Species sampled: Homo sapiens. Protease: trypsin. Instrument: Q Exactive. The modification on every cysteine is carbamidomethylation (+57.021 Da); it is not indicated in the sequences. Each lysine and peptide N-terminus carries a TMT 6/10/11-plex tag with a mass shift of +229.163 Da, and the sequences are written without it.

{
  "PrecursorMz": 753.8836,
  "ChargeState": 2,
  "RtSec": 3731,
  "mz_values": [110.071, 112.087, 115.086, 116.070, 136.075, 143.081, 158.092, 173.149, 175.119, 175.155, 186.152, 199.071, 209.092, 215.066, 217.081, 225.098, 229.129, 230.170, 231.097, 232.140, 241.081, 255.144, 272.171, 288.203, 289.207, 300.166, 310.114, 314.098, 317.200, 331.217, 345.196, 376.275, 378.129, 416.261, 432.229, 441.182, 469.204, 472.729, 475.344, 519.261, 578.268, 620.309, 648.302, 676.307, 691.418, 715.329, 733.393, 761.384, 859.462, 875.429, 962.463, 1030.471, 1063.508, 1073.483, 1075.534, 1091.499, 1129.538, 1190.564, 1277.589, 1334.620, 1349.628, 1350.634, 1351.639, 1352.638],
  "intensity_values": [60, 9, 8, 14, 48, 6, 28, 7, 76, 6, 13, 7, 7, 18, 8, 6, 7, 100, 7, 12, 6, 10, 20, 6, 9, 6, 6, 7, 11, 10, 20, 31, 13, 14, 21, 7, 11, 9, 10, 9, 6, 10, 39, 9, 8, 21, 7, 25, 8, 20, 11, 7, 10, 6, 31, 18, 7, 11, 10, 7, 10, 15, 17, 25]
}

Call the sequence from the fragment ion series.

Charge 2+ and m/z 753.8836 put the neutral mass of the precursor at 1505.753 Da.

Start at 19.018 (water plus a proton) and follow the y series from the C-terminus:
y1 175.119: +156.101 = R
y(n) 416.261: +241.142 = a gap consistent with L/I + Q
y(n) 859.462: +443.201 = a stretch of undetermined residues
y(n) 1075.534: +216.072 = a gap consistent with D + T, or E + S
Spacing between the final y ion and MH+: 431.23 = a gap consistent with A + M, or D + S, after taking off the terminal +229.16

b ladder (N-terminus first), start = proton (1.007):
b1 317.200: +316.193 = S with the terminal +229.16
b2 432.229: +115.029 = D
b3 519.261: +87.032 = S
b4 648.302: +129.041 = E
b5 761.384: +113.082 = L/I
b6 875.429: +114.045 = N
b7 962.463: +87.034 = S
b8 1091.499: +129.036 = E
b9 1190.564: +99.065 = V
Difference between MH+ less water and the last b ion: 298.19 = a stretch of undetermined residues

Joining the ladders at b 1190.564 and y 175.119: 142.08 = maybe A + A

Sequence with mass gaps: SDSELNSEV[142.08]R. Any L could be I.

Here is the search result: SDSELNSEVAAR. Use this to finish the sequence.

Gap 142.08 -> AA (142.074)
The peptide's calculated mass is 1505.752 Da.

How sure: 99%
Identified fragments:
y1 175.119
y4 416.261
y8 859.462
y10 1075.534
b1 317.200
b2 432.229
b3 519.261
b4 648.302
b5 761.384
b6 875.429
b7 962.463
b8 1091.499
b9 1190.564
y1-NH3 158.092
y2-NH3 229.129
y3-NH3 300.166
b8-H2O 1073.483
a1 289.207
a4 620.309
a5 733.393
a8 1063.508
immonium R-NH3 112.087
intact tag 230.170